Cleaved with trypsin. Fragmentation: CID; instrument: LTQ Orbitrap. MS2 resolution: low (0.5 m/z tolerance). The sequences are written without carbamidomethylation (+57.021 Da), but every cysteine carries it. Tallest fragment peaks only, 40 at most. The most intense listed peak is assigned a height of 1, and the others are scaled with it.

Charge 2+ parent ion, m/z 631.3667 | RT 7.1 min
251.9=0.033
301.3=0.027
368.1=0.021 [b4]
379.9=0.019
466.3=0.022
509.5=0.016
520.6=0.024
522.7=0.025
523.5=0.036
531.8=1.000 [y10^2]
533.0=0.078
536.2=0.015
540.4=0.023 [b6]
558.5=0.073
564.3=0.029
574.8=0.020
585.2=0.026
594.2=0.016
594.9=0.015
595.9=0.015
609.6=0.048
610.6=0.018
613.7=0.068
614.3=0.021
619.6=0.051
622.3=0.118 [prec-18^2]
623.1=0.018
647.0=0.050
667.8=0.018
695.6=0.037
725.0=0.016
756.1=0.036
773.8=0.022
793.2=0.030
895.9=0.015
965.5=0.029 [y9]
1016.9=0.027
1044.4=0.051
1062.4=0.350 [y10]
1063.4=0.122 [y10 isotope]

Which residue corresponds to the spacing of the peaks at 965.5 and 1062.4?
A difference of 96.9 is observed; it matches proline (P), residue mass 97.1.

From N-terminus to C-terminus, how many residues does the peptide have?
Peptide length = 12 residues.

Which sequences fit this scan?
1) AKPATAKGQYVK (0.99)

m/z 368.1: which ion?
At m/z 368.1 the ion is b4, which denotes the first 4 residues (AKPA), charge 1+.

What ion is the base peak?
The ion observed at m/z 531.8 is y10^2. It represents the last 10 residues (PATAKGQYVK), charge 2+.

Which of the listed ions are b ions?
b4 and b6.

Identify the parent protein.
Large ribosomal subunit protein uL1 (rplA, A0A2T5IJB3), residues 199 to 210.